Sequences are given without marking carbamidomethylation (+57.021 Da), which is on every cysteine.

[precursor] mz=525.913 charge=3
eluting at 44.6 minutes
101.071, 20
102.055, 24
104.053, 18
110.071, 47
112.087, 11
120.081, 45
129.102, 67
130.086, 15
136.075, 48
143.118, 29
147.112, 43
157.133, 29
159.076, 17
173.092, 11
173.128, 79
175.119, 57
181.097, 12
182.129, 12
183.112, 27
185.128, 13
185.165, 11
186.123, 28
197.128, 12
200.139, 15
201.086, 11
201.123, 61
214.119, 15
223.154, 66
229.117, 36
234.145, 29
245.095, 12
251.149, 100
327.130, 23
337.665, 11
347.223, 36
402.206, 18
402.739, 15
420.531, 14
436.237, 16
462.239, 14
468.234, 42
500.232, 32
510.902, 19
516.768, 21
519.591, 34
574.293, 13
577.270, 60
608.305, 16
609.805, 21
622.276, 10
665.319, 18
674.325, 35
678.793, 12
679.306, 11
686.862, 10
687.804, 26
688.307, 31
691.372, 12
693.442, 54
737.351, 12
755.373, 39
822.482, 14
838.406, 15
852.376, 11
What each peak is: 251.149 = b_2, 129.102 = y_1-H2O, 223.154 = a_2, 577.270 = b_5, 110.071 = imm H, 120.081 = imm F, 147.112 = y_1, 468.234 = y_8-CH4SO^2, 755.373 = y_6, 674.325 = b_6, 500.232 = y_8^2, 234.145 = y_2, 327.130 = int. PND, 101.071 = imm Q, 104.053 = imm M, 608.305 = y_5, 130.086 = y_1-NH3, 838.406 = y_7-CH4SO, 462.239 = b_4, 691.372 = y_6-CH4SO, 337.665 = b_6^2
Plausible peptides:
- HLPNDPM(ox)FQM(ox)VSK: 99%
Intensity explained: 43%
Precursor neutral mass: 1574.717 Da

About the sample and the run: In terms of species, the sample is from Marchantia polymorpha. Sample details: run type: fraction series; material: thallus with rhizoids; pooled conditions: Tak-1, Tak-2, Mpfer-1, Mpmri-1; extract: strong cation exchange fractionation; fraction: SCX fraction 7. The proteins were cleaved with trypsin. Instrument: Q Exactive Plus (fragmentation by HCD).